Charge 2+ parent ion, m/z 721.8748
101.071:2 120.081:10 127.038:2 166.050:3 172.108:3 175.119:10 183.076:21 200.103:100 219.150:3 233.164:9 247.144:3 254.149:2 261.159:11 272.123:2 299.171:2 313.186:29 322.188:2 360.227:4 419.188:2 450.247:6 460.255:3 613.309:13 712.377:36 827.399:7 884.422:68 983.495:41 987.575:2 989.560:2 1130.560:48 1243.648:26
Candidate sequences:
* AQIFVGDVYGAFR (near certain)
Modified residues: none; Precursor error: -0.2 ppm; Intensity explained: 97%; Protein: Queuosine 5'-phosphate N-glycosylase/hydrolase (CHLRE_07g344150v5, A0A2K3DKT0); Precursor neutral mass: 1441.735 Da; Residues the ladder does not order: A1-Q2, G10-A11
Marked peaks:
175.12: y1
322.19: y2
450.25: y4
613.31: y5
712.38: y6
827.40: y7
884.42: y8
983.50: y9
1130.56: y10
1243.65: y11
200.10: b2
313.19: b3
460.26: b4
183.08: b2-NH3
172.11: a2
219.15: int(FV-CO)
233.16: int(IF-CO)
247.14: int(FV)
261.16: int(IF)
272.12: int(VGD)
360.23: int(IFV)
101.07: Q immonium
120.08: F immonium

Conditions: The material is from Chlamydomonas reinhardtii. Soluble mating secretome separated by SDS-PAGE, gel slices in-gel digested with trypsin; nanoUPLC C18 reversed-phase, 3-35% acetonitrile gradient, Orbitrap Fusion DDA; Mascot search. Sample details: material: soluble secretome of mating gametes; extract: SDS-PAGE gel slice, tryptic digest. Digestion protease: trypsin. Mass spectrometer used: Orbitrap Fusion.